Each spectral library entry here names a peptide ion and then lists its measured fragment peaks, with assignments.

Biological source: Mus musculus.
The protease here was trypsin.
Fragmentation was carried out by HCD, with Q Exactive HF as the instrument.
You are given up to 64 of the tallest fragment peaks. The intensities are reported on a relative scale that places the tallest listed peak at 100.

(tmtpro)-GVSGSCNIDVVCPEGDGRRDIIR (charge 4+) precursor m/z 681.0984
120.081 = 17, 136.062 = 32, 136.076 = 11, 152.057 = 24
157.109 = 19 = y1-H2O, 171.149 = 12, 175.119 = 90 = y1, 187.108 = 33 = internal VS
215.103 = 13 = internal DV, 227.103 = 12 = internal PE, 230.170 = 25, 288.204 = 18 = y2
295.851 = 43 = y7+++, 305.215 = 36 = tag ion, 323.225 = 34, 362.236 = 55 = b1
388.288 = 17, 399.151 = 11 = internal PEGD, 401.287 = 75 = y3, 413.256 = 14
424.289 = 12, 428.565 = 28 = y11+++, 433.310 = 15 = a2, 434.759 = 32 = y7-NH3++
443.273 = 60 = y7++, 451.320 = 55, 452.283 = 53, 461.304 = 76 = b2
499.288 = 17 = y4-NH3, 516.315 = 32 = y4, 520.293 = 24 = y9-H2O++, 520.794 = 25 = y9-H2O++ iso1
548.337 = 45 = b3, 548.373 = 17, 555.290 = 12, 555.791 = 12
565.367 = 63, 574.283 = 11, 574.534 = 12, 603.324 = 20
605.358 = 52 = b4, 612.327 = 18, 612.831 = 25, 616.321 = 12
621.835 = 12, 624.336 = 14, 624.830 = 31, 631.312 = 23
633.340 = 81 = y11-H2O++, 633.841 = 100 = y11-H2O++ iso1, 642.346 = 13 = y11++, 656.078 = 13
664.436 = 32, 674.381 = 12 = b5-H2O, 692.390 = 35 = b5, 700.829 = 12
700.895 = 12, 701.332 = 21, 750.364 = 13, 761.412 = 21
795.399 = 11 = b6, 909.443 = 24 = b7, 1137.551 = 12 = b9, 1138.556 = 16 = b9 iso1
Est. probability: 99%

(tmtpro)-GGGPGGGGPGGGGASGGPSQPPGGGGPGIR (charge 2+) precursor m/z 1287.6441
136.062 = 9, 138.055 = 11, 152.057 = 4, 155.082 = 6 = internal GP
158.093 = 4 = y1-NH3, 175.119 = 19 = y1, 204.087 = 4, 212.103 = 4 = internal GGP
230.171 = 10, 233.181 = 4, 269.125 = 5 = internal GGPG, 305.215 = 9 = tag ion
312.049 = 5, 326.146 = 6 = internal PGGGG, 362.236 = 17 = b1, 419.258 = 11 = b2
423.199 = 5 = internal PGGGGP, 425.251 = 8 = y4-NH3, 442.278 = 10 = y4, 451.321 = 5
476.280 = 13 = b3, 499.299 = 8 = y5, 505.306 = 5, 533.301 = 29
556.320 = 6 = y6, 565.311 = 5, 613.342 = 7 = y7, 662.363 = 12
670.364 = 13 = y8, 687.376 = 11 = b6, 690.358 = 10, 707.385 = 6
708.364 = 5, 744.397 = 13 = b7, 750.390 = 5 = y9-NH3, 767.417 = 20 = y9
801.419 = 16 = b8, 804.437 = 11, 846.459 = 16, 847.441 = 19 = y10-NH3
858.440 = 16, 864.470 = 100 = y10, 975.503 = 5 = y11-NH3, 992.526 = 4 = y11
1012.515 = 7 = b11, 1069.538 = 4 = b12, 1176.612 = 9 = y13, 1177.618 = 10 = y13 iso1
1213.585 = 4, 1233.636 = 5 = y14, 1234.636 = 7 = y14 iso1, 1290.656 = 11 = y15
1291.659 = 13 = y15 iso1, 1361.692 = 5, 1399.666 = 4, 1449.726 = 4
1506.746 = 4, 1563.766 = 4, 1717.845 = 8, 1774.865 = 4
1831.886 = 4, 1888.905 = 4, 2415.151 = 6, 2418.156 = 5
Est. probability: 95%